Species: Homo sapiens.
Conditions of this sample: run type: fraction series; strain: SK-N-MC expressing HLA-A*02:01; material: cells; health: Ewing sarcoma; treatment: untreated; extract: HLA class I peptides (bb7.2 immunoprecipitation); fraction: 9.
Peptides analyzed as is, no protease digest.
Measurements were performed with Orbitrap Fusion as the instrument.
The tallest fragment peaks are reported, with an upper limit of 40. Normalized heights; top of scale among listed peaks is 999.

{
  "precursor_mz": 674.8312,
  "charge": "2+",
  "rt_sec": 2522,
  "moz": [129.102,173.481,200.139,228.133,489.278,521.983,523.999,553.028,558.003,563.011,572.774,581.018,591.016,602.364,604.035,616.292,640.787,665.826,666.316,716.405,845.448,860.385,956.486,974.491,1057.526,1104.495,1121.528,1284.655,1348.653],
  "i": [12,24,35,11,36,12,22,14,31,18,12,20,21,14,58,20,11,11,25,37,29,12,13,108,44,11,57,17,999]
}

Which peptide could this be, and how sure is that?
* NLM[Oxidation]EENIRQSV: confident, 99%

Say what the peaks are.
1348.653: prec, 974.491: y(8), 1121.528: y(9), 1057.526: y(9)-CH4SO, 716.405: y(6), 489.278: y(4), 200.139: a(2), 845.448: y(7), 666.316: prec-NH3++, 616.292: b(10)++, 602.364: y(5), 956.486: y(8)-H2O, 572.774: b(9)++, 860.385: b(7), 228.133: b(2), 665.826: prec-H2O++, 1104.495: y(9)-NH3

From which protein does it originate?
Atlastin-2 (ATL2, Q8NHH9), residues 552 to 562.

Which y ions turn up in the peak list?
y4, y5, y6, y7, y8 and y9.

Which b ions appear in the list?
b2, b7, b9 and b10.